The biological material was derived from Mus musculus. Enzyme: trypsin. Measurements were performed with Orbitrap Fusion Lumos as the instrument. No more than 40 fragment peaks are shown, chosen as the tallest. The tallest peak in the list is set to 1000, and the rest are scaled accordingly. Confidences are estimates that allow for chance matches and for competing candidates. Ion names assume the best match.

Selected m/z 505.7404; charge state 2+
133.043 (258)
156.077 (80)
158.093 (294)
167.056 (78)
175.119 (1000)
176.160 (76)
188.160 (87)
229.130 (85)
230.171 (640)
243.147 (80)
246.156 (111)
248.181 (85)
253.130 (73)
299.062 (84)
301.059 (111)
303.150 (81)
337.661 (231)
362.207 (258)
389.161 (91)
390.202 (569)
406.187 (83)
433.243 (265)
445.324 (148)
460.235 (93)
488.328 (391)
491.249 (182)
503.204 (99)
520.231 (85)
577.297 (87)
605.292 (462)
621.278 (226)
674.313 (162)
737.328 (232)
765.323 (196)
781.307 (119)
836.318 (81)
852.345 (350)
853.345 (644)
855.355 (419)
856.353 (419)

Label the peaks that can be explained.
mz,ion
175.12,y1+ +R
246.16,y2+ +A
406.19,y3+ +C[+57.0215]
520.23,y5+ +GG
621.28,y6+ +T
390.20,b1+ +[+229.1629]-C[+57.0215]
491.25,b2+ +T
605.29,b4+ +GG
765.32,b5+ +C[+57.0215]
158.09,y1-NH3+
229.13,y2-NH3+
389.16,y3-NH3+
503.20,y5-NH3+
362.21,a1+
577.30,a4+
737.33,a5+
133.04,C(cam) immonium
230.17,cleaved tag

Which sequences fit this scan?
[+229.1629]-C[+57.0215]TGGC[+57.0215]AR - 0.99

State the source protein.
Transmembrane 4 L6 family member 4 (Tm4sf4, Q91XD3), residues 2 to 8.

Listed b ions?
b1, b2, b4 and b5.

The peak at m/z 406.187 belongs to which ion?
m/z 406.187 is labelled y3+, which refers to the last 3 residues (CAR), charge 1+.